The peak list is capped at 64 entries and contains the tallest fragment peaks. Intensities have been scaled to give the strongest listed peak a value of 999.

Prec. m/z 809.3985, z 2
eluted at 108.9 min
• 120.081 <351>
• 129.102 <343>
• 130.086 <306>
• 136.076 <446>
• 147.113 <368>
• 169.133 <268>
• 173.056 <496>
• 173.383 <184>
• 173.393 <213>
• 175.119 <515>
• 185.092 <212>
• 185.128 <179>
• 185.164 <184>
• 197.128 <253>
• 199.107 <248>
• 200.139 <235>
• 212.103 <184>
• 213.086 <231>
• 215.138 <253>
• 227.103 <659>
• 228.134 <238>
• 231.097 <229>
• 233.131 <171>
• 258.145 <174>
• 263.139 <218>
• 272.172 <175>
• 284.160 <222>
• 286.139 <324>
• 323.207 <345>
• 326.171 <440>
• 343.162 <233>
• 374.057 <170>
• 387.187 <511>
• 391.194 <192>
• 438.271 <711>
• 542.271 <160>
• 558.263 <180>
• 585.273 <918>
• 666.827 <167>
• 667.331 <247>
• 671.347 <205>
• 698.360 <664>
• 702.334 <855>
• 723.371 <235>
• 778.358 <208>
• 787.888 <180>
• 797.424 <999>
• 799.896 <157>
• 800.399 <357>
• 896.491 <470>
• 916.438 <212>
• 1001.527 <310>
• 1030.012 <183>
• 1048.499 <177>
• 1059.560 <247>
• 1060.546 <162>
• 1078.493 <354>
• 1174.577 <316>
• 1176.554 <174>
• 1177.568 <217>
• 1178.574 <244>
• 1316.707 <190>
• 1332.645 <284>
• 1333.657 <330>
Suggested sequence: (carb)-EIGTDYVVIGHSER (probable, 90%)
Modifications: carbamylation on the N-terminus; Formula: C69H108N20O25; Calculated monoisotopic mass: 1616.7794 Da; Matched intensity: 41%; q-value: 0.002; Observed mass: 1616.782 Da
Fragment ions: Imm-Y at 136.076; b1 at 173.056; y1 at 175.119; a2 at 258.145; b2 at 286.139; b3 at 343.162; int(IGTD) at 387.187; y3 at 391.194; y5 at 585.273; y12^2 at 666.827; y12^2 iso1 at 667.331; y6 at 698.360; y13^2 at 723.371; y7 at 797.424; parent-H2O^2 at 800.399; y8 at 896.491; y9 at 1059.560; y10 at 1174.577; y12 at 1332.645; y12 iso1 at 1333.657

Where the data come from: Experimental condition: organism: human gut microbiota; material: fecal microbes (stool). The peptides come from proteins digested with trypsin. Note that the data were acquired on Orbitrap Fusion with HCD fragmentation.